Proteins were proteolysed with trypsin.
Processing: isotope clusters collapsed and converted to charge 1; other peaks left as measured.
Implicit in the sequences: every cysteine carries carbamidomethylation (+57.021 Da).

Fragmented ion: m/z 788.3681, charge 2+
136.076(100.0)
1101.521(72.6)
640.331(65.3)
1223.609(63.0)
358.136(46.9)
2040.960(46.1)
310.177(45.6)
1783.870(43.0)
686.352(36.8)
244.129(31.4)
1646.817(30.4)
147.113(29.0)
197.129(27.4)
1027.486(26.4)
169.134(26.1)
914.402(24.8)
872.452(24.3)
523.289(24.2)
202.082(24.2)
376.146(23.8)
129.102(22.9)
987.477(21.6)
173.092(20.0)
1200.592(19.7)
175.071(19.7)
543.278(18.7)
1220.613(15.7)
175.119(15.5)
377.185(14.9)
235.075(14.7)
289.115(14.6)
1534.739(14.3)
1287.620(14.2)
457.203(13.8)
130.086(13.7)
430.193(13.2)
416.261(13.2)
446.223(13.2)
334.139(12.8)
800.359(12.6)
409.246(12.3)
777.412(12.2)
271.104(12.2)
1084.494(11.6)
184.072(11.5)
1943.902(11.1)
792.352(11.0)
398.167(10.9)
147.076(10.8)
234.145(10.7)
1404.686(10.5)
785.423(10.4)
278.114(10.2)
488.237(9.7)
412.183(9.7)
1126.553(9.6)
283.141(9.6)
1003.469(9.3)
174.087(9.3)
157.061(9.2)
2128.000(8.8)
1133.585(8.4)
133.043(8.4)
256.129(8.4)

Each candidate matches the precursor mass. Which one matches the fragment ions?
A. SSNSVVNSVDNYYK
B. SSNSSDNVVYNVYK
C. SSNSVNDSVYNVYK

Pick C, SSNSVNDSVYNVYK.

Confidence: very high
Annotated peaks: 129.102 -> y1-H2O; 130.086 -> y1-NH3; 136.076 -> imm Y; 147.076 -> a2; 147.113 -> y1; 157.061 -> b2-H2O; 174.087 -> int. SN-CO; 175.071 -> b2; 184.072 -> int. SN-H2O; 202.082 -> int. SN; 271.104 -> b3-H2O; 278.114 -> int. YN; 289.115 -> b3; 310.177 -> y2; 358.136 -> b4-H2O; 376.146 -> b4; 377.185 -> int. VYN; 409.246 -> y3; 457.203 -> b5-H2O; 523.289 -> y4; 686.352 -> y5; 785.423 -> y6; 872.452 -> y7; 987.477 -> y8; 1084.494 -> y9-NH3; 1101.521 -> y9; 1200.592 -> y10; 1287.620 -> y11